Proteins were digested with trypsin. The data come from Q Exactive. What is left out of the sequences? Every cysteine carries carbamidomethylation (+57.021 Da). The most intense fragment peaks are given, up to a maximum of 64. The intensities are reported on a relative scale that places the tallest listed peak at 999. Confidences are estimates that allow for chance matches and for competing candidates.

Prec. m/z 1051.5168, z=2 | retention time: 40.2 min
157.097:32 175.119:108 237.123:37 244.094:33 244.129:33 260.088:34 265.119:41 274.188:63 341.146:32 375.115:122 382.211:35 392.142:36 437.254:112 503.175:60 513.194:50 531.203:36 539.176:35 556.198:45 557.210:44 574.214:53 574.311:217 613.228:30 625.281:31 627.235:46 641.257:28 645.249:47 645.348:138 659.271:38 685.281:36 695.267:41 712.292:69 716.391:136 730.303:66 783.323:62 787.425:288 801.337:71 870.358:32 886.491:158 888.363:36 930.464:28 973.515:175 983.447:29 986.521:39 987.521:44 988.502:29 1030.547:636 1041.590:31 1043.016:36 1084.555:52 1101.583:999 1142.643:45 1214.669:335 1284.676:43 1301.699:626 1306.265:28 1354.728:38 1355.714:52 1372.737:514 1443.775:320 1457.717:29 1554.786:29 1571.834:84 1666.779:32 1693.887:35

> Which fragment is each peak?
m/z 175.119: y1
m/z 274.188: y2
m/z 437.254: y3
m/z 574.311: y4
m/z 645.348: y5
m/z 716.391: y6
m/z 787.425: y7
m/z 886.491: y8
m/z 973.515: y9
m/z 1030.547: y10
m/z 1101.583: y11
m/z 1214.669: y12
m/z 1301.699: y13
m/z 1372.737: y14
m/z 1443.775: y15
m/z 1571.834: y16
m/z 157.097: b2
m/z 244.129: b3
m/z 531.203: b6
m/z 659.271: b7
m/z 730.303: b8
m/z 801.337: b9
m/z 1084.555: y11-NH3
m/z 1284.676: y13-NH3
m/z 1354.728: y14-H2O
m/z 1355.714: y14-NH3
m/z 341.146: b4-H2O
m/z 513.194: b6-H2O
m/z 641.257: b7-H2O
m/z 712.292: b8-H2O
m/z 783.323: b9-H2O
m/z 870.358: b10-H2O
m/z 983.447: b11-H2O
m/z 244.094: internal DQ
m/z 260.088: internal SN[Deamidated]G
m/z 375.115: internal SN[Deamidated]GD

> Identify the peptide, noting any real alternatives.
GVSN[Deamidated]GDQAASIAGSVAAAHYVR
ID confidence: 95%

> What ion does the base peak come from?
Peak at m/z 1101.583, assigned y11: the last 11 residues (AGSVAAAHYVR), charge 1+.

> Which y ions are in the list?
y1, y2, y3, y4, y5, y6, y7, y8, y9, y10, y11, y12, y13, y14, y15 and y16.

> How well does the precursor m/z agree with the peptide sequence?
We calculate m/z 1051.5167, so the error is +0.1 ppm.

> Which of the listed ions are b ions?
b2, b3, b6, b7, b8 and b9.